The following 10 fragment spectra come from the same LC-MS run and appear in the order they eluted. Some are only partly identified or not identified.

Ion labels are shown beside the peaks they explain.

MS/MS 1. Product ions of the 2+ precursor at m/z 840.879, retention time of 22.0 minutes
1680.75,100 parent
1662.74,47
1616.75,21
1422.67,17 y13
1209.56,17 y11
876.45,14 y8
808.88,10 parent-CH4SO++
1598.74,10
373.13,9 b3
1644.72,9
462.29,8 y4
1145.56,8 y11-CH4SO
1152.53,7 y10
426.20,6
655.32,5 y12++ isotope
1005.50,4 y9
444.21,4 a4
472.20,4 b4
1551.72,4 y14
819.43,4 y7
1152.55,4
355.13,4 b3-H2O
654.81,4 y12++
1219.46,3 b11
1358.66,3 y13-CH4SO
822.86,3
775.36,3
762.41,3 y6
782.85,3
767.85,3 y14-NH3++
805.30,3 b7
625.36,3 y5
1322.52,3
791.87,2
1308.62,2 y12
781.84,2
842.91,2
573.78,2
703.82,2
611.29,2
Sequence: EENVGM[Oxidation]EGGHYTLTK (confidence 99%)
Calculated monoisotopic mass: 1679.7461 Da
Matched intensity: 67%
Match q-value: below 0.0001
Stretches of unproven order: T12-K15

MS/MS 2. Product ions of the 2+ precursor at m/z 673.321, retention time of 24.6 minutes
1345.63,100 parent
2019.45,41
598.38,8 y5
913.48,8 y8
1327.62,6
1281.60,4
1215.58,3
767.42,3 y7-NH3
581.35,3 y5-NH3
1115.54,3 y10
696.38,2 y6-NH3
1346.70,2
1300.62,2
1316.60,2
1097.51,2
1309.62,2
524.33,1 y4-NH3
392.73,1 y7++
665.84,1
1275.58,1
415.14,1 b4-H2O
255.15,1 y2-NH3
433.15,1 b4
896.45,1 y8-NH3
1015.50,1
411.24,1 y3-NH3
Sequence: [Acetyl]-STSDEADGLRPR (confidence 90%)
Calculated monoisotopic mass: 1344.6270 Da
Matched intensity: 67%
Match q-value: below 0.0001
Stretches of unproven order: S1-T2, S3-D4, A6-D7, G8-R12

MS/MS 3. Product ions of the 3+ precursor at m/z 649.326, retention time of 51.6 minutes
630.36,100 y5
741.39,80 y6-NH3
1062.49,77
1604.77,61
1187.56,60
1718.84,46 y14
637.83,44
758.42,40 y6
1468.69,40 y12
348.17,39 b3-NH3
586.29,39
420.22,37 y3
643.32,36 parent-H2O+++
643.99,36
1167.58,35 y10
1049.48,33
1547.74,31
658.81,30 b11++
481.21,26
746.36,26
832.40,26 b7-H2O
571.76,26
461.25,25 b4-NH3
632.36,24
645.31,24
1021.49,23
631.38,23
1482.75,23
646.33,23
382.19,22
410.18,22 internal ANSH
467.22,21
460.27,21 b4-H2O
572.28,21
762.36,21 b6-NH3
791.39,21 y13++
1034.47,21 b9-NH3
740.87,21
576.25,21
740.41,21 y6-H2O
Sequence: QVHLWDANSHQPLWSK (confidence 90%)
Calculated monoisotopic mass: 1944.9595 Da
Matched intensity: 49%
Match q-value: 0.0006
Source protein: Echinoderm microtubule-associated protein-like 2 isoform X1 (LOC106612693, A0A1S3SZ19)
Protein positions: 564-579
Stretches of unproven order: Q1-V2, W5-D6, A7-H10, P12-L13, W14-K16

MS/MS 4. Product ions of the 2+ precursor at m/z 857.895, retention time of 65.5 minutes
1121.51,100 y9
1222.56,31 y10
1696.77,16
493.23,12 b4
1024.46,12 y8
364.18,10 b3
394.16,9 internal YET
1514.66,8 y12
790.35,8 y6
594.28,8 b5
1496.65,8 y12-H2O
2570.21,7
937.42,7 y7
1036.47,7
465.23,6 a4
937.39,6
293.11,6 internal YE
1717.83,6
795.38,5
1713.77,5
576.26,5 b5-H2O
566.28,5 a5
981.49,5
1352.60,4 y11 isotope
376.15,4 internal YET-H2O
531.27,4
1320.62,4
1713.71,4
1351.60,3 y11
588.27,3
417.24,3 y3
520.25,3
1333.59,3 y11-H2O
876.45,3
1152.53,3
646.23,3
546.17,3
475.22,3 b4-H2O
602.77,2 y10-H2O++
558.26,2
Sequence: SLYETPSFEEDLER (confidence 99%)
Calculated monoisotopic mass: 1713.7734 Da
Matched intensity: 75%
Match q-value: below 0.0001
Stretches of unproven order: S1-L2, E9-D11, L12-R14

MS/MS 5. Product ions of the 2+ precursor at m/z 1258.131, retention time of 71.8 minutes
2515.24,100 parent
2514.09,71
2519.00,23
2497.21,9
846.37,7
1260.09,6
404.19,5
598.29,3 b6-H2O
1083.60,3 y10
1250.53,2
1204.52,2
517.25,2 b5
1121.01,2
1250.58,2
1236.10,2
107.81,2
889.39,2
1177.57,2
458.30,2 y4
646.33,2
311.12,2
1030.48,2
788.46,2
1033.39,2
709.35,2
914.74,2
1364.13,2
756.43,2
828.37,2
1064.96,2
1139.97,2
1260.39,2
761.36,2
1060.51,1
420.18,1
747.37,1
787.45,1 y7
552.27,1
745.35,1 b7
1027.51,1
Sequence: AVSQMVEQMNQVSPQATEVTLPK (confidence 60%); another sequence or form (confidence 40%)

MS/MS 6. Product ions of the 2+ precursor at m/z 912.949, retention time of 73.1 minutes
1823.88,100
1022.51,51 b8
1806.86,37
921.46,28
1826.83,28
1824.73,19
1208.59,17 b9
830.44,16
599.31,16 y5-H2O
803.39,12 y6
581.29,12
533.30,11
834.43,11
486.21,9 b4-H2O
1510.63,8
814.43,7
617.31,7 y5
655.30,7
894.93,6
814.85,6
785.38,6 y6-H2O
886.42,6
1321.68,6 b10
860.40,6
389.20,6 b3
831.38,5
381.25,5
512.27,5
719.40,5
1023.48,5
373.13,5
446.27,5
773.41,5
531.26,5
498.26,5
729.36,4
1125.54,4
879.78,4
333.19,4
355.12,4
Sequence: RMTDNYIKWLEENL (confidence 90%)
Calculated monoisotopic mass: 1823.8876 Da
Matched intensity: 26%
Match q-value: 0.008
Source protein: Arylacetamide deacetylase (aadac, A0A8C9ZX64)
Protein positions: 399-412
Stretches of unproven order: R1-T3, D4-K8, E11-L14

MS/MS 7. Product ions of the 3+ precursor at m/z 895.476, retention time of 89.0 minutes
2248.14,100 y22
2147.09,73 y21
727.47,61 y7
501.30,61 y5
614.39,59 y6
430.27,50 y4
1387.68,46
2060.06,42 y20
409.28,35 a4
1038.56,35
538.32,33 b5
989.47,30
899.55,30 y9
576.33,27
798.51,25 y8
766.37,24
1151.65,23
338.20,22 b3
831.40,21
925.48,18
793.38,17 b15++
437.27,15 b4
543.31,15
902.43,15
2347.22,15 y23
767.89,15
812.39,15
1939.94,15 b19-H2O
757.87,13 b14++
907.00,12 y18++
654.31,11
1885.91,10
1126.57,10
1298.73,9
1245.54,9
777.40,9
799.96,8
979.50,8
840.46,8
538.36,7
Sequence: [Gln->pyro-Glu]-QLLVTSSC[Carbamidomethyl]SQKPSDASLTALLAPVSK (confidence 99%)
Calculated monoisotopic mass: 2683.4102 Da
Matched intensity: 64%
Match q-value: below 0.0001
Stretches of unproven order: Q1-L3, S7-C8, S9-D14, S16-L17, P23-K26
Apparently also in the isolation window: IPGMSQPTILLFPTTVSAQC[Carbamidomethyl]PAEVK, charge 3, m/z 895.80; its peaks: 543.31 is y5 | 812.39 is b8 | 831.40 is y7 | 902.43 is y8 | 925.48 is b9 | 989.47 is y9 | 1038.56 is b10 | 1151.65 is b11 | 1387.68 is y13

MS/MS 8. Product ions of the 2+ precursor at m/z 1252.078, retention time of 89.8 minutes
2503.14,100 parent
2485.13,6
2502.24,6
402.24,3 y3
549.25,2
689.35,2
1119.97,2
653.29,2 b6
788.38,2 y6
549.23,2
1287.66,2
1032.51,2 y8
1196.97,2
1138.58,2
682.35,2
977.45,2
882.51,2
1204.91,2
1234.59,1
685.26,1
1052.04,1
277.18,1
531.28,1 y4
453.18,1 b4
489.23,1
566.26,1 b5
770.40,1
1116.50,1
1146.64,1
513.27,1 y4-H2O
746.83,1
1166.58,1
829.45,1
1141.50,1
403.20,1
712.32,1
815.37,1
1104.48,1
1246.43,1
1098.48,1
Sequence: YSAMLSGYQNQIDMLEQELNR (confidence 90%)
Calculated monoisotopic mass: 2502.1519 Da
Matched intensity: 67%
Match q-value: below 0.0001
Stretches of unproven order: Y1-M4, G7-D13, M14-L15, E16-Q17, L19-R21

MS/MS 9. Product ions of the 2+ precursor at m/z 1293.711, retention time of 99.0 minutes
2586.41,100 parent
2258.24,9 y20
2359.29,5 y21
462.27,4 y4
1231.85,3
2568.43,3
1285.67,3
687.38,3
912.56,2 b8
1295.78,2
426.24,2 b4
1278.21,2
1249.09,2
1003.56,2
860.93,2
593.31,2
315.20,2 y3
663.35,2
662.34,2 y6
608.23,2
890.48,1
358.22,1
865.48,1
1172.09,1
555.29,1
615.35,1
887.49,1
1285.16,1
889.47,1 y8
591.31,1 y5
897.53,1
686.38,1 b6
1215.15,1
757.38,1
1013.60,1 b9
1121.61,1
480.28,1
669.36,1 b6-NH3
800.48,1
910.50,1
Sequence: NITPLFLLTSDQQLLQVAEFPAK (confidence 99%)
Calculated monoisotopic mass: 2585.4105 Da
Matched intensity: 74%
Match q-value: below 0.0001
Stretches of unproven order: N1-I2, L5-F6, S10-L15, Q16-V17, P21-K23

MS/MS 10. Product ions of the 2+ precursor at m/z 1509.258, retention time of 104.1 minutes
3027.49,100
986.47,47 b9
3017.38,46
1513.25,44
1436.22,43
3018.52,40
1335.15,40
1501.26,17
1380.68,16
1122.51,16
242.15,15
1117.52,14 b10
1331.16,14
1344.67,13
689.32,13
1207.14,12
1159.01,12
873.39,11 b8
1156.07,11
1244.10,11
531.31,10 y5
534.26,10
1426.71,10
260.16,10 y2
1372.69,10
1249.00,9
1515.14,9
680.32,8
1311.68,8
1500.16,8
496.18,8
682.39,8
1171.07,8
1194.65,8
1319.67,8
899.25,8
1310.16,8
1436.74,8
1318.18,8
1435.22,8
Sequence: SAPTVAC[Carbamidomethyl]WLMPLQSALQGELADFTVAQL (confidence 60%); another sequence or form (confidence 40%)

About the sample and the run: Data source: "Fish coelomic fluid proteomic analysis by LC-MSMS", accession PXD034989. The proteins had been digested by trypsin. MS/MS acquired on timsTOF Pro.